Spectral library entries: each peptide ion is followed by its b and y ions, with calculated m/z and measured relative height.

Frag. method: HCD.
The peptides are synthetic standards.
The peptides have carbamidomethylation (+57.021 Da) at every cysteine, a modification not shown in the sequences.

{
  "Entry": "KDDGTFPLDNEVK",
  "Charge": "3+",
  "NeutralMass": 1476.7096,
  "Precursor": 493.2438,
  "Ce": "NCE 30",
  "mz_values": [814.43,717.38,666.31,664.29,604.29,517.23,489.27,416.18,407.72,381.18,375.22,359.16,246.18,244.13,147.11],
  "intensity_values": [88,72,1,86,75,59,19,5,100,1,3,4,25,15,16],
  "assignment": ["y7","y6","b12^2","b6","y5","b5","y4","b4","y7^2","b7^2","y3","b3","y2","b2","y1"]
}

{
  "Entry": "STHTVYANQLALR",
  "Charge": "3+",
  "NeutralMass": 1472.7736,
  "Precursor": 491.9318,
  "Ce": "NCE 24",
  "mz_values": [1002.46,874.41,785.46,760.36,714.43,689.33,650.34,600.38,593.80,574.82,558.28,526.26,501.74,474.77,472.32,437.71,427.19,393.24,380.68,359.24,357.72,345.17,326.15,300.70,288.20,263.63,236.67,189.09,180.12,175.12],
  "intensity_values": [7,7,1,16,7,17,1,18,2,1,5,13,25,1,66,18,3,1,7,100,6,4,2,5,18,1,4,1,1,9],
  "assignment": ["b9","b8","y7","b7","y6","b6","b12^2","y5","b11^2","y10^2","b10^2","b5","b9^2","y8^2","y4","b8^2","b4","y7^2","b7^2","y3","y6^2","b6^2","b3","y5^2","y2","b5^2","y4^2","b2","y3^2","y1"]
}

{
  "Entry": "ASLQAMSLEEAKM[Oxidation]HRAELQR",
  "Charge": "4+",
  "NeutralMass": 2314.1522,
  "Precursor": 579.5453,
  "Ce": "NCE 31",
  "mz_values": [958.48,922.96,857.44,813.92,757.38,748.71,719.70,692.86,682.01,639.32,628.34,615.64,592.82,571.96,471.26,455.25,400.22,272.16,175.12,159.08],
  "intensity_values": [22,15,25,11,18,9,24,15,48,100,10,32,9,20,4,3,7,4,8,16],
  "assignment": ["y16^2","y15^2","y14^2","y13^2","y12^2","y19^3","y18^3","y11^2","y17^3","y16^3","y10^2","y15^3","y9^2","y14^3","b5","y7^2","b4","b3","y1","b2"]
}

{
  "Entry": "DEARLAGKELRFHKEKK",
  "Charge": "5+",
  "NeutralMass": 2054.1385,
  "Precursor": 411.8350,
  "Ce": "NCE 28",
  "mz_values": [607.85,543.33,528.65,490.96,472.22,467.28,362.56,293.15,275.21,245.08,236.61,147.11],
  "intensity_values": [39,22,14,51,18,100,40,13,13,47,8,61],
  "assignment": ["y9^2","y8^2","y13^3","y12^3","b4","y11^3","y8^3","b5^2","y2","b2","b4^2","y1"]
}

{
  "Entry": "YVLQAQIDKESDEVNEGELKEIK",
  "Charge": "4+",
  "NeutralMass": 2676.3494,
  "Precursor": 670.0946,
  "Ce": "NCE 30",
  "mz_values": [1087.54,1059.58,1059.57,988.00,945.53,931.45,873.94,866.92,838.77,816.48,806.73,805.75,768.05,745.37,725.37,695.85,638.33,630.42,621.31,579.82,530.30,530.29,517.33,408.74,376.22,263.14,260.20,147.11],
  "intensity_values": [35,41,41,14,16,16,7,8,11,31,23,100,26,8,32,6,21,9,5,8,19,19,7,7,8,66,25,33],
  "assignment": ["y19^2","b9","y9","y17^2","y8","y16^2","y15^2","b15^2","y22^3","y7","b21^3","y21^3","y20^3","y13^2","y19^3","b12^2","b11^2","y5","y16^3","y10^2","b9^2","y9^2","y4","y7^2","b3","b2","y2","y1"]
}

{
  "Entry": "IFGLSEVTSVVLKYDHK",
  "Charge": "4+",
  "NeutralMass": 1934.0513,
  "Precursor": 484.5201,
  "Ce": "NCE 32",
  "mz_values": [902.51,803.44,690.36,644.87,595.33,562.26,544.81,501.29,451.76,318.18,284.17,261.16,147.11],
  "intensity_values": [32,45,31,24,100,22,54,21,17,50,67,34,29],
  "assignment": ["y7","y6","y5","y11^2","y10^2","y4","y9^2","y8^2","y7^2","b3","y2","b2","y1"]
}

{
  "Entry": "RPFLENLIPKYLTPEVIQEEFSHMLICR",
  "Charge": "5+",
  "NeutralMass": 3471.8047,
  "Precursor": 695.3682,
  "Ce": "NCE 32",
  "mz_values": [1449.66,1321.60,1192.56,1063.52,983.57,956.04,944.46,916.45,906.51,895.93,870.48,831.41,830.76,829.42,793.46,781.88,757.40,742.93,725.33,692.36,686.39,661.30,643.36,629.97,596.78,561.32,532.26,521.59,514.31,492.29,483.89,458.73,448.23,435.75,415.21,401.23,379.20,335.15,254.16,175.12],
  "intensity_values": [3,8,8,8,100,12,14,16,26,5,48,33,4,35,11,38,33,5,53,30,8,46,10,27,16,25,10,7,6,7,3,11,21,16,13,4,11,18,5,15],
  "assignment": ["y11","y10","y9","y8","b8","b16^2","y15^2","y7","b15^2","y14^2","b7","y13^2","y20^3","y6","b13^2","y12^2","b6","b12^2","y11^2","y5","b11^2","y10^2","b5","y15^3","y9^2","y4","y8^2","y12^3","b4","b8^2","y11^3","y7^2","y3","b7^2","y6^2","b3","b6^2","y2","b2","y1"]
}

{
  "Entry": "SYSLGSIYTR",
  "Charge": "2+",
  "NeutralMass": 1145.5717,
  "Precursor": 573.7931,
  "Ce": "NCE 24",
  "mz_values": [896.48,809.45,708.36,696.37,639.35,595.27,552.31,530.28,508.24,451.22,448.75,439.23,348.69,338.13,276.17,251.10,175.12],
  "intensity_values": [100,30,1,100,20,1,8,3,2,1,5,12,1,27,4,44,5],
  "assignment": ["y8","y7","b7","y6","y5","b6","y4","y9^2","b5","b4","y8^2","y3","y6^2","b3","y2","b2","y1"]
}